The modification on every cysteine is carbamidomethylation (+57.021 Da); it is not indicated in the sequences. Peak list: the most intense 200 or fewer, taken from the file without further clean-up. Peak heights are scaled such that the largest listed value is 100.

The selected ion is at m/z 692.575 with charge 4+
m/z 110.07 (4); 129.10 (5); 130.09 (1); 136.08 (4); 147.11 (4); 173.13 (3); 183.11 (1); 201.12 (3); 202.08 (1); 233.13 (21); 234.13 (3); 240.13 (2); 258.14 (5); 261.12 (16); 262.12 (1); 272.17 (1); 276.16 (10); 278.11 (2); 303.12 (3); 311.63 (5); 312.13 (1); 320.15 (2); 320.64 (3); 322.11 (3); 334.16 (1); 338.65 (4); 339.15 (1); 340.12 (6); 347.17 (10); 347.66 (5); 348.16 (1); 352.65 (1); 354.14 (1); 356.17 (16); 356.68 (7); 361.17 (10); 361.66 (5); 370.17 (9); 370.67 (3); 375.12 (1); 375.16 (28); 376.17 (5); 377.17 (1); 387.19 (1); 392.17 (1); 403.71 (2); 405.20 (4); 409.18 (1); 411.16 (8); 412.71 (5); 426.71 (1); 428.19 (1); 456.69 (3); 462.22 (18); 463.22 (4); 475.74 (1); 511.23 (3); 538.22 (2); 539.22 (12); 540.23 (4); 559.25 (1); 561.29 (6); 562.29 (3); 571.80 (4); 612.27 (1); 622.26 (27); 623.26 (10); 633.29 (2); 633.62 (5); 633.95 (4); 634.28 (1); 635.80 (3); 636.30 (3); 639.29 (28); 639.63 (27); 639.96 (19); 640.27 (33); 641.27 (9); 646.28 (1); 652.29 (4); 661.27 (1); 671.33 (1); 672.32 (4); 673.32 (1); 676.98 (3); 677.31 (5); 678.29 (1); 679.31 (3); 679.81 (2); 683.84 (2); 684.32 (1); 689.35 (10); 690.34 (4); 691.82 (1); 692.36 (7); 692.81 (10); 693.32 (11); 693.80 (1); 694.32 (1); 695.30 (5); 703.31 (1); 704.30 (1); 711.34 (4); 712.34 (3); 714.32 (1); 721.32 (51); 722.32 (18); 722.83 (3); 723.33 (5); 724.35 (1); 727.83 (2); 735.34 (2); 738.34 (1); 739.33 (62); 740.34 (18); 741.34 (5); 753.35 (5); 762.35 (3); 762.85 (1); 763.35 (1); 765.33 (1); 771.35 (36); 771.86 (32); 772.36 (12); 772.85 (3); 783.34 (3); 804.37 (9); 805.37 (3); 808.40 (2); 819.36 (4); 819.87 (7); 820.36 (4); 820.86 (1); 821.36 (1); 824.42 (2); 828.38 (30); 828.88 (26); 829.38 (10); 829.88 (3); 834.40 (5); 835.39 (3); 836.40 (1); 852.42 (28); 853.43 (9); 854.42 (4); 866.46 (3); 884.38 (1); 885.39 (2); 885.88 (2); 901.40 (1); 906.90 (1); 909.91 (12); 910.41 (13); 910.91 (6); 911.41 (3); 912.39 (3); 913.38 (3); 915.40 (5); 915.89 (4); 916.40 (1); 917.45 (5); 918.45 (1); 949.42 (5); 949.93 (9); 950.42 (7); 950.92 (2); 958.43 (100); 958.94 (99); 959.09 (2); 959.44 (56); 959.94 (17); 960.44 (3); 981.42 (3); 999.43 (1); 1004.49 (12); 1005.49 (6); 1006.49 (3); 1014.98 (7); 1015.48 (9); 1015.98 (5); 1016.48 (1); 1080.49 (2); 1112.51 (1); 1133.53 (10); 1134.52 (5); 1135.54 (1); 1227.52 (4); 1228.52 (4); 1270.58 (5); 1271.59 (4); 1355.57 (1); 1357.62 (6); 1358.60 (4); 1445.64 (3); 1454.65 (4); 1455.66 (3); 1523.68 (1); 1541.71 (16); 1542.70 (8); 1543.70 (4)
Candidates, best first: {"SDHAQTVIPYNPSSHESLDQVGEEK": "99%"}
Mods: none
Matched intensity: 84%
Measured neutral mass: 2766.271 Da
Residues whose order the peaks leave open: S1-H3, P12-S13
Peaks accounted for:
147.11	y1
276.16	y2
405.20	y3
462.22	y4
561.29	y5
689.35	y6
804.37	y7
917.45	y8
1004.49	y9
1133.53	y10
1270.58	y11
635.80	y11²⁺
1357.62	y12
679.31	y12²⁺
1541.71	y14
771.35	y14²⁺
828.38	y15²⁺
909.91	y16²⁺
958.43	y17²⁺
639.29	y17³⁺
1014.98	y18²⁺
676.98	y18³⁺
340.12	b3
411.16	b4
539.22	b5
640.27	b6
320.64	b6²⁺
739.33	b7
370.17	b7²⁺
852.42	b8
426.71	b8²⁺
129.10	y1-H2O
130.09	y1-NH3
258.14	y2-H2O
387.19	y3-H2O
671.33	y6-H2O
672.32	y6-NH3
714.32	y13-NH3²⁺
1523.68	y14-H2O
762.35	y14-H2O²⁺
819.36	y15-H2O²⁺
819.87	y15-NH3²⁺
901.40	y16-NH3²⁺
949.42	y17-H2O²⁺
949.93	y17-NH3²⁺
322.11	b3-H2O
622.26	b6-H2O
311.63	b6-H2O²⁺
721.32	b7-H2O
361.17	b7-H2O²⁺
834.40	b8-H2O
835.39	b8-NH3
312.13	a3
511.23	a5
612.27	a6
711.34	a7
173.13	int TV-CO
183.11	int TV-H2O
201.12	int TV
233.13	int PY-CO
261.12	int PY
278.11	int YN
354.14	int SHE
375.16	int PYN
409.18	int PSSH
538.22	int PSSHE
559.25	int PYNPS
646.28	int PYNPSS
110.07	imm(H)
136.08	imm(Y)
234.13	int PY-CO isotope
262.12	int PY isotope
361.66	b7-H2O²⁺ isotope
370.67	b7²⁺ isotope
376.17	int PYN isotope
377.17	int PYN 2nd isotope
463.22	y4 isotope
540.23	b5 isotope
562.29	y5 isotope
623.26	b6-H2O isotope
636.30	y11²⁺ isotope
639.63	y17³⁺ isotope
639.96	y17³⁺ 2nd isotope
641.27	b6 isotope
673.32	y6-NH3 isotope
677.31	y18³⁺ isotope
679.81	y12²⁺ isotope
712.34	a7 isotope
722.32	b7-H2O isotope
723.33	b7-H2O 2nd isotope
740.34	b7 isotope
741.34	b7 2nd isotope
762.85	y14-H2O²⁺ isotope
763.35	y14-H2O²⁺ 2nd isotope
771.86	y14²⁺ isotope
772.36	y14²⁺ 2nd isotope
772.85	y14²⁺ 3rd isotope
805.37	y7 isotope
828.88	y15²⁺ isotope
829.38	y15²⁺ 2nd isotope
829.88	y15²⁺ 3rd isotope
836.40	b8-NH3 isotope
853.43	b8 isotope
910.41	y16²⁺ isotope
910.91	y16²⁺ 2nd isotope
911.41	y16²⁺ 3rd isotope
918.45	y8 isotope
950.42	y17-NH3²⁺ isotope
950.92	y17-NH3²⁺ 2nd isotope
958.94	y17²⁺ isotope
959.44	y17²⁺ 2nd isotope
959.94	y17²⁺ 3rd isotope
1005.49	y9 isotope
1015.48	y18²⁺ isotope
1015.98	y18²⁺ 2nd isotope
1016.48	y18²⁺ 3rd isotope
1271.59	y11 isotope
1542.70	y14 isotope
1543.70	y14 2nd isotope

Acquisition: Species of origin: Homo sapiens. Frag. method: HCD.